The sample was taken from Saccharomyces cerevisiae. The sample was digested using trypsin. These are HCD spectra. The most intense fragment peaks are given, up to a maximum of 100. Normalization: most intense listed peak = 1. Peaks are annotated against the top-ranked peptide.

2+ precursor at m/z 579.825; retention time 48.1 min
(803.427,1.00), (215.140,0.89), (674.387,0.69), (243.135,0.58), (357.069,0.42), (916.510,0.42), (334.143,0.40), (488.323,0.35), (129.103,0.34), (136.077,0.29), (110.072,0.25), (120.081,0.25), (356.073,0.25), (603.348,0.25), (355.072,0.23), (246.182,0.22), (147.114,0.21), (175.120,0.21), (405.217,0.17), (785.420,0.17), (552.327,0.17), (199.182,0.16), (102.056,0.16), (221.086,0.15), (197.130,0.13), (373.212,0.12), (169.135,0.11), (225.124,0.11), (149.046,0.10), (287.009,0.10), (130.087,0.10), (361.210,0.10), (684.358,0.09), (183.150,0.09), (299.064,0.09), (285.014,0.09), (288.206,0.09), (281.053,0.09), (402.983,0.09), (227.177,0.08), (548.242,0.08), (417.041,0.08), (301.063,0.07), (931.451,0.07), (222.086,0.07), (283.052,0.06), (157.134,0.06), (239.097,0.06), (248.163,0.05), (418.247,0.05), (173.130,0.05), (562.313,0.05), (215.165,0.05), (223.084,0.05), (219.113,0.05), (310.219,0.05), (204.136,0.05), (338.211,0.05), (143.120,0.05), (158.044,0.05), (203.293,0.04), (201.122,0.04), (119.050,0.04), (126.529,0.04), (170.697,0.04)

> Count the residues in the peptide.
A total of 10 residues.

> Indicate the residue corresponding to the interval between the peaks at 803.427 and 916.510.
gap=113.083; residue=leucine or isoleucine (L/I); residue mass=113.084

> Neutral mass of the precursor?
Computed: 1157.635 Da. Method: (m/z − 1.00728) × 2.

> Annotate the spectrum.
175.12: y1 +R | 288.21: y2 +I | 488.32: y4 +SI | 603.35: y5 +D | 674.39: y6 +A | 803.43: y7 +E | 916.51: y8 +I | 243.14: b2 +EL | 785.42: y7-H2O | 225.12: b2-H2O | 338.21: b3-H2O | 102.06: a1 | 215.14: a2 | 199.18: LI-CO internal | 227.18: LI internal

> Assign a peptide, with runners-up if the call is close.
ELIEADSIIR
P(correct): 99%

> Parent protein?
Serine--tRNA ligase, mitochondrial (DIA4, P38705), residues 41 to 50.

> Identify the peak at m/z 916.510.
Ion: y8. m/z: 916.510. Corresponds to the last 8 residues (IEADSIIR), charge 1+.

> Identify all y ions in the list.
y1, y2, y4, y5, y6, y7 and y8.